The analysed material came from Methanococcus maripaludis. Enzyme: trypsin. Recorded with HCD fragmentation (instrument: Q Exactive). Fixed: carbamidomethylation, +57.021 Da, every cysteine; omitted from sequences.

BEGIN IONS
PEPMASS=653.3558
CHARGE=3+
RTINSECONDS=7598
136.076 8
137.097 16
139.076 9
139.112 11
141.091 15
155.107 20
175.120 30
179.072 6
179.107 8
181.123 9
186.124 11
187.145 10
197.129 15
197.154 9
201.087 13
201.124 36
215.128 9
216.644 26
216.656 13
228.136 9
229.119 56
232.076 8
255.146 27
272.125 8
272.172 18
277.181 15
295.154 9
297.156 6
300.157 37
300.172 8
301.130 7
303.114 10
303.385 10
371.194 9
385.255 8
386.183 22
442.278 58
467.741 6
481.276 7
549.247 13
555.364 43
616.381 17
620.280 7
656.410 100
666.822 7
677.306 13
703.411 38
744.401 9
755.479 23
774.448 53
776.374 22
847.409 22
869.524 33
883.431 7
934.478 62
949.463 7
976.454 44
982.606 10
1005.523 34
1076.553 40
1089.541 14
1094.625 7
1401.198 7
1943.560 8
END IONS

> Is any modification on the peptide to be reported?
Negative.

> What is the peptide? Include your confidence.
TFHYAGVAELNVTLGLPR
Certainty: firm

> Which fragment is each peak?
imm(Y) 136.08; y1 175.12; internal AE 201.09; internal VT 201.12; internal LN 228.14; y2-17 255.15; y2 272.17; internal VAE 300.16; internal HY 301.13; y3 385.26; b3 386.18; y4 442.28; b4 549.25; y5 555.36; b5 620.28; y6 656.41; b6 677.31; y7 755.48; b7 776.37; b8 847.41; y8 869.52; b9 976.45; y9 982.61; b10 1089.54; y10-17 1094.63

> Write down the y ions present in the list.
y1, y2, y3, y4, y5, y6, y7, y8 and y9.